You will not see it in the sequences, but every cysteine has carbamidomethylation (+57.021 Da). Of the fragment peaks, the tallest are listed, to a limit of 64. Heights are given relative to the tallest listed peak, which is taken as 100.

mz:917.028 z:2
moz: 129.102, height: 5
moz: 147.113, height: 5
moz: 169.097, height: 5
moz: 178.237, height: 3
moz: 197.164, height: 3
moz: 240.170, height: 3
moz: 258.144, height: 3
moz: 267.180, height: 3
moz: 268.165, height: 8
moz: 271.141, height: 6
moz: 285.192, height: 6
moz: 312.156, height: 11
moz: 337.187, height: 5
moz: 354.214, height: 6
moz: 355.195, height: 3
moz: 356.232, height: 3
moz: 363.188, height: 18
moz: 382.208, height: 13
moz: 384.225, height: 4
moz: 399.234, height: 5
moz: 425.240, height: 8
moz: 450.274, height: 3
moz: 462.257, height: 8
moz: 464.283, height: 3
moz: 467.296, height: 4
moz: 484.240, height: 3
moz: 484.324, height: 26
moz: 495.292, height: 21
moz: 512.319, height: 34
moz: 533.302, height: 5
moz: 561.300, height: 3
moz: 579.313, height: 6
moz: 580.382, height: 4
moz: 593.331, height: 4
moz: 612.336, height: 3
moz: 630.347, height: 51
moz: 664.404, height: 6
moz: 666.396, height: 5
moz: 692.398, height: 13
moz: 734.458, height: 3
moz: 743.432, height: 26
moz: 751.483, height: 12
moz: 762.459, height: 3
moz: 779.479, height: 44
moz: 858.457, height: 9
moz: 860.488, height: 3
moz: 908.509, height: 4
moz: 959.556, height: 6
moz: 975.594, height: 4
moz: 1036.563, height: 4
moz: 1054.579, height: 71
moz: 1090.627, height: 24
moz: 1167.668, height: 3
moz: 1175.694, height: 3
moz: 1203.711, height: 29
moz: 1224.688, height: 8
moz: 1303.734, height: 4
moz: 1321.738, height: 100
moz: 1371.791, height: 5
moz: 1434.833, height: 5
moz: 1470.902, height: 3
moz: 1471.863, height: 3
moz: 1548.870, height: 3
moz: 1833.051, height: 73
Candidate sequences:
1. KGVNLPGIPVDLPAVSEK | 0.60
2. KGVNLPGLPVDLPAVSEK | 0.35
The I/L forms fit the peaks equally well.
Ions assigned for the first candidate: y1 147.113, y3 363.188, y4 462.257, y6 630.347, y7 743.432, y8 858.457, y10 1054.579, y11 1167.668, y12 1224.688, y13 1321.738, y14 1434.833, y15 1548.870, b3 285.192, b4 399.234, b5 512.319, b7 666.396, b8 779.479, b10 975.594, b11 1090.627, b12 1203.711, b14 1371.791, y1-H2O 129.102, y2-H2O 258.144, y6-H2O 612.336, y10-H2O 1036.563, y13-H2O 1303.734, b2-NH3 169.097, b3-H2O 267.180, b3-NH3 268.165, b4-NH3 382.208, b5-NH3 495.292, b8-NH3 762.459, a5 484.324, a8 751.483, prec-NH3++ 908.509, prec 1833.051, internal GVN 271.141, internal PVD 312.156, internal PAVS 355.195, internal GVNL 384.225, internal IPVD 425.240, internal PAVSE 484.240, internal PGIPVD 579.313, internal PVDLPA 593.331

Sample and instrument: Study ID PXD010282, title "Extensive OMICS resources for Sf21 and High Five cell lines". Organisms in this study: Spodoptera frugiperda and Trichoplusia ni. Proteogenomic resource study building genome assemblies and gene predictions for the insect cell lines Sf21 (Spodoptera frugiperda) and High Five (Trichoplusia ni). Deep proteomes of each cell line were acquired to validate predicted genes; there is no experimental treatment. Experimental condition: strain: High Five; material: cells; extract: tryptic peptides, high pH reversed-phase prefractionated; method: MaxQuant Andromeda peak list, HCD FTMS. Proteolysis was carried out with trypsin. Multiply charged fragments may be listed at their singly charged m/z, since the data were charge-deconvoluted.